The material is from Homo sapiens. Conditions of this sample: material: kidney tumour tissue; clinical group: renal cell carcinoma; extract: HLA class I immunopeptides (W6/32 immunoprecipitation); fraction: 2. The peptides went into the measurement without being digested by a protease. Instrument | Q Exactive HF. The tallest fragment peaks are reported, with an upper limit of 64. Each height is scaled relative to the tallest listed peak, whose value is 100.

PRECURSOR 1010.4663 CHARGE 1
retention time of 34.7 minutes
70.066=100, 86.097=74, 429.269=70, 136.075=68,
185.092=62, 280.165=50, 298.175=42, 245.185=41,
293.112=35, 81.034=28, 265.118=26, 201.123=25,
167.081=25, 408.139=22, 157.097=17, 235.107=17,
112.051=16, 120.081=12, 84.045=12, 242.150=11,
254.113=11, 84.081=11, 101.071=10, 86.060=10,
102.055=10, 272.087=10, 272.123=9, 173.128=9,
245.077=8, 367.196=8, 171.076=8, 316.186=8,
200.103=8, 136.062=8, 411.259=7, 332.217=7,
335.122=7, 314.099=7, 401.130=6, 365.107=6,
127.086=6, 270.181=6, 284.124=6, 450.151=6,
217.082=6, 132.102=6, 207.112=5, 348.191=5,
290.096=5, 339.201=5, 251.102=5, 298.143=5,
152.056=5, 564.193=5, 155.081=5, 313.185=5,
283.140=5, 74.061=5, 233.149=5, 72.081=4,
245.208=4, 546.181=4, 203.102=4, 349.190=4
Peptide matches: {"YEDSSPSLL": "uncertain, 50%", "YEDSSLPSI": "uncertain, 50%"}
Different peptides fit this precursor.
Fragment annotation under the best match:
70.066=100 imm P, 86.097=74 imm L/I, 429.269=70 y4, 136.075=68 imm Y,
185.092=62 internal-SP, 280.165=50 internal-PSL-H2O, 298.175=42 internal-PSL, 245.185=41 y2,
293.112=35 b2, 81.034=28 ?, 265.118=26 a2, 201.123=25 internal-SL,
167.081=25 internal-SP-H2O, 408.139=22 b3, 157.097=17 internal-SP-CO, 235.107=17 ?,
112.051=16 ?, 120.081=12 ?, 84.045=12 imm E-H2O, 242.150=11 ?,
254.113=11 internal-SSP-H2O, 84.081=11 ?, 101.071=10 ?, 86.060=10 ?,
102.055=10 imm E, 272.087=10 internal-DSS-H2O, 272.123=9 internal-SSP, 173.128=9 internal-SL-CO,
245.077=8 internal-ED, 367.196=8 ?, 171.076=8 ?, 316.186=8 ?,
200.103=8 ?, 136.062=8 ?, 411.259=7 y4-H2O, 332.217=7 y3,
335.122=7 ?, 314.099=7 ?, 401.130=6 ?, 365.107=6 ?,
127.086=6 ?, 270.181=6 ?, 284.124=6 ?, 450.151=6 ?,
217.082=6 internal-ED-CO, 132.102=6 y1, 207.112=5 ?, 348.191=5 ?,
290.096=5 internal-DSS, 339.201=5 ?, 251.102=5 ?, 298.143=5 ?,
152.056=5 ?, 564.193=5 b5-H2O, 155.081=5 ?, 313.185=5 ?,
283.140=5 ?, 74.061=5 ?, 233.149=5 ?, 72.081=4 ?,
245.208=4 ?, 546.181=4 ?, 203.102=4 ?, 349.190=4 ?